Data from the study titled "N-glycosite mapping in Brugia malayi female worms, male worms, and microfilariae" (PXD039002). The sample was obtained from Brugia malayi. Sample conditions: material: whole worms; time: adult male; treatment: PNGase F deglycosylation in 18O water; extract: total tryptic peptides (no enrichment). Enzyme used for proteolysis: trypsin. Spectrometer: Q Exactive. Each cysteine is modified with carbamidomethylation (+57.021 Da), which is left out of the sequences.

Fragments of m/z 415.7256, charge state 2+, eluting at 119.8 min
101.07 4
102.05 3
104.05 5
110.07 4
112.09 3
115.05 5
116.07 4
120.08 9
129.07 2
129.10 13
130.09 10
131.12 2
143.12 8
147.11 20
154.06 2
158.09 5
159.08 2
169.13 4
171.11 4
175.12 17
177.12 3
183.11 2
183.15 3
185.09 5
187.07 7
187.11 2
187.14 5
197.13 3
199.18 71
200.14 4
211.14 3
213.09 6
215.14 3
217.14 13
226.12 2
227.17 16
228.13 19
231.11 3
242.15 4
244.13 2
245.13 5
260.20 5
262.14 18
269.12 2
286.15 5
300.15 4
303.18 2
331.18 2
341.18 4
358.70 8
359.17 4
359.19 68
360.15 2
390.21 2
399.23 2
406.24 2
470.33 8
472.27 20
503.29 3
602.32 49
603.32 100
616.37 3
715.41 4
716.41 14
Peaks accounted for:
mz,ion
147.11,y1
262.14,y2
359.19,y3
472.27,y4
358.70,y6^2
115.05,b2
228.13,b3
359.17,b4
129.10,y1-H2O
130.09,y1-NH3
244.13,y2-H2O
341.18,y3-H2O
200.14,a3
331.18,a4
143.12,int. GI-CO
171.11,int. GI
183.15,int. IP-CO
185.09,int. PD-CO
211.14,int. IP
213.09,int. PD
217.14,int. IM-CO
245.13,int. IM
104.05,imm(M)
First choice: GGIMIPDK
P(correct): 99%
Modifications: none
Theoretical neutral mass: 829.4368 Da
Error: -0.2 ppm
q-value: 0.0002
Precursor neutral mass: 829.437 Da